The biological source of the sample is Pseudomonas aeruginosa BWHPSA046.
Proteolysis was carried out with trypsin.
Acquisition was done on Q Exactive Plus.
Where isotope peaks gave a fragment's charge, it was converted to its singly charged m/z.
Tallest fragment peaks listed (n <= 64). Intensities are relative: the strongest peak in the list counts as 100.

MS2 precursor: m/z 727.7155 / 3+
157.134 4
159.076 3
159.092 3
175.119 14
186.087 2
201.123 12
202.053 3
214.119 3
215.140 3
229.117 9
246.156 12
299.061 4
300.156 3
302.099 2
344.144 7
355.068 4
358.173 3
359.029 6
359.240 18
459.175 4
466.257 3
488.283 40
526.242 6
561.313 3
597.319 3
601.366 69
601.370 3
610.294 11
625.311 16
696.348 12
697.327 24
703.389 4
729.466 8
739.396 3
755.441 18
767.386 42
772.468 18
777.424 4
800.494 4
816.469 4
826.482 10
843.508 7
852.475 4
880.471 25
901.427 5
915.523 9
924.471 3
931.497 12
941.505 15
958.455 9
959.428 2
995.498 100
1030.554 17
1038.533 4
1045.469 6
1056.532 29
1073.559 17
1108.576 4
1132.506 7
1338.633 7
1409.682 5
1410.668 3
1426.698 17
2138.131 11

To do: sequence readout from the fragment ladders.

In neutral form, the 3+ precursor at m/z 727.7155 has a mass of 2180.125 Da.

Take water plus a proton (19.018) as the start and read the y series from the C-terminus:
y1 175.119: +156.101 = R
y2 246.156: +71.037 = A
y3 359.240: +113.084 = L/I
y4 488.283: +129.043 = E
y5 601.366: +113.083 = L/I
y6 772.468: +171.102 = K(+43.01)
y7 843.508: +71.040 = A
y9 1073.559: +230.051 = a mass that would fit D + D
What remains between the final y ion and the whole peptide (MH+)? 1107.57 = a gap of unknown composition

Here is the b series, read from the N-terminus and starting from a proton (1.007):
b 526.242: +525.235 = a gap of unknown composition
b 625.311: +99.069 = V
b 696.348: +71.037 = A
b 767.386: +71.038 = A
b 880.471: +113.085 = L/I
b 995.498: +115.027 = D
b 1108.576: +113.078 = L/I
b 1338.633: +230.057 = a mass that would fit D + D
b 1409.682: +71.049 = A

These steps get as far as [525.235 Da]VAALDL[230.057 Da]AK(carb)LELAR, leaving the gaps open. Each L may be isoleucine.

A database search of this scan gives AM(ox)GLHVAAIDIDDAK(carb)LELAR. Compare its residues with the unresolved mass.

525.235 = AM(ox)GLH (calculated 525.237)
230.057 = DD (calculated 230.054)
Its calculated mass is 2180.126 Da, and the precursor gives 2180.125.

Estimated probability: 0.90
Peak identities: [(175.12, "y(1)"), (246.16, "y(2)"), (359.24, "y(3)"), (488.28, "y(4)"), (601.37, "y(5)"), (772.47, "y(6)"), (843.51, "y(7)"), (1073.56, "y(9)"), (526.24, "b(5)"), (625.31, "b(6)"), (696.35, "b(7)"), (767.39, "b(8)"), (880.47, "b(9)"), (995.50, "b(10)"), (1108.58, "b(11)"), (1338.63, "b(13)"), (1409.68, "b(14)"), (755.44, "y(6)-NH3"), (826.48, "y(7)-NH3"), (941.51, "y(8)-NH3"), (1056.53, "y(9)-NH3"), (561.31, "b(6)-CH4SO"), (703.39, "b(8)-CH4SO"), (816.47, "b(9)-CH4SO"), (931.50, "b(10)-CH4SO"), (597.32, "a(6)"), (739.40, "a(8)"), (852.48, "a(9)"), (201.12, "ID-CO internal"), (229.12, "ID internal"), (300.16, "AID internal"), (302.10, "DDA internal"), (344.14, "DID internal"), (358.17, "DAK(carb) internal"), (459.18, "DIDD internal")]